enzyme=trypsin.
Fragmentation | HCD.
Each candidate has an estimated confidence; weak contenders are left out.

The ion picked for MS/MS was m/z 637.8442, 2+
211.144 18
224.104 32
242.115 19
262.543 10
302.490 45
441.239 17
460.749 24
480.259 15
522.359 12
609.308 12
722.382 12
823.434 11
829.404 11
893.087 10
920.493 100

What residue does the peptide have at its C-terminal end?
The residue is lysine (K).

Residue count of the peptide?
Peptide length = 11 residues.

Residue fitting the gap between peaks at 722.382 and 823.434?
The residue mass of threonine (T) is 101.048, which matches the gap of 101.052.

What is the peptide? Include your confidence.
#1 GSPLPTIEWFK, 0.99

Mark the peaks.
y3: 480.259
y4: 609.308
y5: 722.382
y6: 823.434
y7: 920.493
y7++: 460.749
b3: 242.115
b3-H2O: 224.104
int PL: 211.144